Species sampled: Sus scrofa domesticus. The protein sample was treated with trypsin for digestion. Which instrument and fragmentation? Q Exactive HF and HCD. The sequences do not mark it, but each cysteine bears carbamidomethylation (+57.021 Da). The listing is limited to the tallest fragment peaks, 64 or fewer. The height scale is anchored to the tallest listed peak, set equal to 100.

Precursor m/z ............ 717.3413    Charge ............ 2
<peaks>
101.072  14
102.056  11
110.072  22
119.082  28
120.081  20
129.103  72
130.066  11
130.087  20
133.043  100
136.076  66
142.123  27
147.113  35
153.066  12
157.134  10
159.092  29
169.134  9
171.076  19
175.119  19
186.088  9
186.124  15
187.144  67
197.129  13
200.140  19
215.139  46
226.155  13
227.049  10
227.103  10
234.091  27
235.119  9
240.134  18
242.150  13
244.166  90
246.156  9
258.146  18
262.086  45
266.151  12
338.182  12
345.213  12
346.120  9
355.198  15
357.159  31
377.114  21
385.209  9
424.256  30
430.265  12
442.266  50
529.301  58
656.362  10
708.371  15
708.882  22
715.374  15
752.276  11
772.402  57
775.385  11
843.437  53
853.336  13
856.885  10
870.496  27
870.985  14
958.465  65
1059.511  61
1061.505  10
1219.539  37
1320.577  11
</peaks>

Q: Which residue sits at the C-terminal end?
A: K, that is, lysine.

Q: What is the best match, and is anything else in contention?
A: ITCTDAGWSPTPK
Match probability: 99%
Also possible: -

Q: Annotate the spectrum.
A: 133.043 Imm-C(cam) | 244.166 y2 | 129.103 y1-H2O | 187.144 a2 | 958.465 y9 | 1059.511 y10 | 529.301 y5 | 772.402 y7 | 843.437 y8 | 442.266 y4 | 215.139 b2 | 262.086 TC internal | 1219.539 y11 | 147.113 y1 | 357.159 b3-H2O | 424.256 y4-H2O | 159.092 Imm-W | 234.091 TC-CO internal | 377.114 CTD internal | 130.087 y1-NH3 | 715.374 y6 | 197.129 b2-H2O | 226.155 y2-H2O | 345.213 y3

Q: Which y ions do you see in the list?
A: y1, y2, y3, y4, y5, y6, y7, y8, y9, y10 and y11.

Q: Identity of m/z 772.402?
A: The ion y7 gives the peak at m/z 772.402; it corresponds to the last 7 residues (GWSPTPK), charge 1+.

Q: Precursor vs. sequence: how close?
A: Against the calculated m/z of 717.3401, the error is +1.7 ppm.

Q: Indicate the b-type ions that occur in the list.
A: b2.